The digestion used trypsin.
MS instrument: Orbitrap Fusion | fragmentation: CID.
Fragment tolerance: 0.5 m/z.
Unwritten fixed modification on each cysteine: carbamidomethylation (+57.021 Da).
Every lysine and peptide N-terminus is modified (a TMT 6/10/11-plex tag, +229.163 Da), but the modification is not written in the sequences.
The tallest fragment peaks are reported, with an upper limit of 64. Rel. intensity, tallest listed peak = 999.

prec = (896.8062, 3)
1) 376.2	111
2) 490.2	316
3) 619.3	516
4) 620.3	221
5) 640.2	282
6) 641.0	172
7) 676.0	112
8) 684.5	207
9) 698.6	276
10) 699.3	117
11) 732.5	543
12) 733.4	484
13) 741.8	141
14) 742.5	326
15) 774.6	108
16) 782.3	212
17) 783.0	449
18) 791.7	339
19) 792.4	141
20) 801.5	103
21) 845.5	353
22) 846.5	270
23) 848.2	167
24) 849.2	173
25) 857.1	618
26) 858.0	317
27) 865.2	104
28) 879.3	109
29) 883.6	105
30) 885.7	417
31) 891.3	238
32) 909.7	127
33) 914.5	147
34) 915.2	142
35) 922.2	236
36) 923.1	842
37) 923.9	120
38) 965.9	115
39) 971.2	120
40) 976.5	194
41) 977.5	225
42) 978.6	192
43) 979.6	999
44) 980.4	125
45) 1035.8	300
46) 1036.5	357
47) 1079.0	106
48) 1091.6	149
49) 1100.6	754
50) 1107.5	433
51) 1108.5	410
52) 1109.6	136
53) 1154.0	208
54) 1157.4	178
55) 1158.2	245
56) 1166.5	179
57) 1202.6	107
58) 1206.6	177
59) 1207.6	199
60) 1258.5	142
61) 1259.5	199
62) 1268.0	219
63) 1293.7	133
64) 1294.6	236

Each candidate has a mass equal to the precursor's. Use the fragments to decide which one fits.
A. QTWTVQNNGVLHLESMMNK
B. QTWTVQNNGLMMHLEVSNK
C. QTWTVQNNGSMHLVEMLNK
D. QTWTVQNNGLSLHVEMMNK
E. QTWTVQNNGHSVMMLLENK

Candidate E: QTWTVQNNGHSVMMLLENK.

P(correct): 99%
Annotation: 376.2 -> y1, 490.2 -> y2, 619.3 -> y3, 620.3 -> y3 M+1, 698.6 -> b10(2+), 732.5 -> y4, 741.8 -> b11(2+), 791.7 -> b12(2+), 801.5 -> y12(2+), 845.5 -> y5 or b5, 857.1 -> b13(2+), 976.5 -> y6, 1035.8 -> b16(2+), 1107.5 -> y7, 1206.6 -> y8, 1293.7 -> y9